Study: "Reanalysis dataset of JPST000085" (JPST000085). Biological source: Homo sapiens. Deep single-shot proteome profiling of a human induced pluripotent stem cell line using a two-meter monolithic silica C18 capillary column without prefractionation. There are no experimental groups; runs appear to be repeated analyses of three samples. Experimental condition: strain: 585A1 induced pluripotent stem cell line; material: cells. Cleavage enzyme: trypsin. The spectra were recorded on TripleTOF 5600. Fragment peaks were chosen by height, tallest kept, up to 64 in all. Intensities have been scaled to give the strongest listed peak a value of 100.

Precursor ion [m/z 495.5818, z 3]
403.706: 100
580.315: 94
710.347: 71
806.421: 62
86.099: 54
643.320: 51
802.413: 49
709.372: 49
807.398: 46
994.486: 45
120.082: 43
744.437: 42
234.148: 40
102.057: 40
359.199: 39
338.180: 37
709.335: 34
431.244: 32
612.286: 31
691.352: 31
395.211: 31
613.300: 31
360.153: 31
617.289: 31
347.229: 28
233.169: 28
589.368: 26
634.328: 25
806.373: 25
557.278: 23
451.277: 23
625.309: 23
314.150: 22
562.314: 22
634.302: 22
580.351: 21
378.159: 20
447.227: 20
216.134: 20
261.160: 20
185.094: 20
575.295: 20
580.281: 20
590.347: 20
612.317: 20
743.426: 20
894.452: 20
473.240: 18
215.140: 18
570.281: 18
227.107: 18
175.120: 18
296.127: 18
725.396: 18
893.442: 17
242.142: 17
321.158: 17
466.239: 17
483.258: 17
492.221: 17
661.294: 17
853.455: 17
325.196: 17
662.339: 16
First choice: ETFLTSPEELYR
Estimated confidence: high
Lower-ranked matches: -
Theoretical neutral mass: 1483.7195 Da | Precursor error: +2.8 ppm | Cleavages seen: 7 of 11 | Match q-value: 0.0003 | Source protein: Activator of 90 kDa heat shock protein ATPase homolog 1 (AHSA1, O95433) | Measured neutral mass: 1483.724 Da | Order not fixed by the main ion series: E1-F3, P7-E8, E9-L10
Fragment ions: 86.099 is imm(L/I), 102.057 is a1, 120.082 is imm(F), 175.120 is y1, 321.158 is y2-NH3, 338.180 is y2, 360.153 is b3-H2O, 378.159 is b3, 403.706 is y6++, 447.227 is y7++, 473.240 is b4-H2O, 580.315 is y4, 691.352 is y5-H2O, 893.442 is y7, 994.486 is y8